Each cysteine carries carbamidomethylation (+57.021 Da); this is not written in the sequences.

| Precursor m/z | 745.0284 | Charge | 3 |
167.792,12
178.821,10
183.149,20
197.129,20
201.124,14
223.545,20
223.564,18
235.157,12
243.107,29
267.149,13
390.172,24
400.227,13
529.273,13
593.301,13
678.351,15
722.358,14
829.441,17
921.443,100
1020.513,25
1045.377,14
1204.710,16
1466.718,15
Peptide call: NQFPTPFSFFVGSTFEGAPR
Confidence: 0.90
Mods: none
Elemental formula: C106H145N25O29
Calculated mass: 2232.0640 Da
Share of listed intensity explained: 45%
Residues whose order the peaks leave open: N1-Q2, P4-F10, G12-F15, G17-R20
Peak identities:
- y9, 921.443
- b2, 243.107
- y10, 1020.513
- b3, 390.172
- y5, 529.273
- y4, 400.227

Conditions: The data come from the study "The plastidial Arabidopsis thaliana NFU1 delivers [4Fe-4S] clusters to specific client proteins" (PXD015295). The biological material was derived from Arabidopsis thaliana. Experimental condition: material: seedlings; time: 14 days; extract: anti-GFP co-immunoprecipitate. The digesting enzyme was trypsin. Data acquired on Q Exactive. Multiply charged fragments may be listed at their singly charged m/z, since the data were charge-deconvoluted.